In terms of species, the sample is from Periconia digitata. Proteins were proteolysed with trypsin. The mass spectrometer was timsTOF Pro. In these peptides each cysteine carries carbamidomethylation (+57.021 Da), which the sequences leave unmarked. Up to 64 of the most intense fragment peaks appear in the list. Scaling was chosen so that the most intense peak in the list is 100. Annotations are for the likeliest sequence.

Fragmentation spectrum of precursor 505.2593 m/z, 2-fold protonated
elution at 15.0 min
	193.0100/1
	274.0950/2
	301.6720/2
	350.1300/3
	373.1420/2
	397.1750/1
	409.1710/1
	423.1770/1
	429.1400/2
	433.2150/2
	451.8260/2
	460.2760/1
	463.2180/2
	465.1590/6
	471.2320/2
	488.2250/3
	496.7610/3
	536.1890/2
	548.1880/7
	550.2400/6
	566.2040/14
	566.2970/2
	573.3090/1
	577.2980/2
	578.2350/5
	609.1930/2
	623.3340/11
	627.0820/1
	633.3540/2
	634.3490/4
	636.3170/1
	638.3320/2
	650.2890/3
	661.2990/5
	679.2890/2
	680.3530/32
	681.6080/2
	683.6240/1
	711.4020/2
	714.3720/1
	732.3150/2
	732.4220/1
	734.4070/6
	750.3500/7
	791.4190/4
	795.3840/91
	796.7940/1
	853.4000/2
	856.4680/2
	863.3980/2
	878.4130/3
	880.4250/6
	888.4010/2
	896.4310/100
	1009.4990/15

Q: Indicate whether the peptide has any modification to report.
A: None to report.

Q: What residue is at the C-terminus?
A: That is lysine (K).

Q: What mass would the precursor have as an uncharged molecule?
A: Result 1008.504 Da; calc: (m/z − 1.00728) × 2.

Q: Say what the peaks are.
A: 460.2760 [y4]; 623.3340 [y5 +Y]; 680.3530 [y6 +G]; 795.3840 [y7 +D]; 896.4310 [y8 +T]; 550.2400 [b5]; 679.2890 [b6 +E]; 863.3980 [b8 +IA]; 878.4130 [y8-H2O]; 350.1300 [internal-GYE]; 463.2180 [internal-GYEI]; 465.1590 [internal-DGYE]

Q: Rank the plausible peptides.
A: ITDGYEIAK
Assignment confidence: 0.99

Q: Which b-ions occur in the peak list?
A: b5, b6 and b8.

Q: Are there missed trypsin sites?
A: Zero.

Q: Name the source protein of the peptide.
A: T-complex protein 1 subunit zeta (PDIGIT_LOCUS11631, A0A9W4UP18), residues 53 to 61.